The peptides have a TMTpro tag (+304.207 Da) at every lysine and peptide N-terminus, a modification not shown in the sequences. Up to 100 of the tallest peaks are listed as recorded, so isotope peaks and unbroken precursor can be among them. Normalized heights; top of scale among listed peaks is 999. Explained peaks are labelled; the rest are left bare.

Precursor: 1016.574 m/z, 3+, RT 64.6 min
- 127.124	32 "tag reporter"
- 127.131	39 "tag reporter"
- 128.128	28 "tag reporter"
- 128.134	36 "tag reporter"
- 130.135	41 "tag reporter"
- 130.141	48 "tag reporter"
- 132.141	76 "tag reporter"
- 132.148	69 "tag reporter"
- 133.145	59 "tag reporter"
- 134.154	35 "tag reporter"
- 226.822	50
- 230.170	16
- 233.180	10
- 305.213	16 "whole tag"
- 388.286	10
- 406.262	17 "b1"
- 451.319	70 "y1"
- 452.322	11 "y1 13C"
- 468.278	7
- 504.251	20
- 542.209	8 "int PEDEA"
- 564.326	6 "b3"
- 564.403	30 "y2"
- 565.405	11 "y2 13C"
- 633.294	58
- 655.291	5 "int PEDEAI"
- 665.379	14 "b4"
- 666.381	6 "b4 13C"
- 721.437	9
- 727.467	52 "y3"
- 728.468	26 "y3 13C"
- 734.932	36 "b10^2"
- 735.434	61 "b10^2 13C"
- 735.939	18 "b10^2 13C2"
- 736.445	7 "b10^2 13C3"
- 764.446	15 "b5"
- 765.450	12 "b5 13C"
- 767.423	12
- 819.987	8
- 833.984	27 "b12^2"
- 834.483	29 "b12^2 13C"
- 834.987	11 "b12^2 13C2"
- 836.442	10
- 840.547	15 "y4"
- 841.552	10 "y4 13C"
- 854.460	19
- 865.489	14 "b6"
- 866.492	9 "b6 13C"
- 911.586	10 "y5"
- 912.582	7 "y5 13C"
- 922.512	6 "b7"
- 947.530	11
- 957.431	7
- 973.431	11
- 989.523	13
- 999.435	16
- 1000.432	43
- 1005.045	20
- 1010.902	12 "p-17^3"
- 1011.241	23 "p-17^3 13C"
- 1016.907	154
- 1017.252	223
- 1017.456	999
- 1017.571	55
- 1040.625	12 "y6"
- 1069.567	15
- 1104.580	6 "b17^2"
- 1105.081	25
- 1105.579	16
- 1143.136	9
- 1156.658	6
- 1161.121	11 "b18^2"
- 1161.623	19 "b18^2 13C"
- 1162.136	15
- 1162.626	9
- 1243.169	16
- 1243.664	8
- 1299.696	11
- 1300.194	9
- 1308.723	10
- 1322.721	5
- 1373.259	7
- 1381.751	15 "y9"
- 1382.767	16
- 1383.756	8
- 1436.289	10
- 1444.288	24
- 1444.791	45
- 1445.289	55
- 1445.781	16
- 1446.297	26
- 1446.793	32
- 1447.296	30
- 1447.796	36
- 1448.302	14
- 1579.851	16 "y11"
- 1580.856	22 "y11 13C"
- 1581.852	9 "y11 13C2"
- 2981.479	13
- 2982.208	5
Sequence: TGTTVTGGGKPTPEDEAIYIK
Confidence: 0.99
Molecular formula: C117[13C]21H226N26[15N]6O43
Calculated mass: 3046.7008 Da
Cleavages seen: 14 of 20
Observed mass: 3046.700 Da

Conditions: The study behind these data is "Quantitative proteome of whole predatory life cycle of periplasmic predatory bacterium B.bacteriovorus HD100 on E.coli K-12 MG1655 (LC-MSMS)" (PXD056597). Species: Bdellovibrio bacteriovorus HD100. Recorded for this sample: strain: HD100 and K-12 MG1655; material: cell pellet; genotype: wild type; medium: Ca/HEPES buffer. Digestion: trypsin. Spectrometer: Orbitrap Fusion Lumos.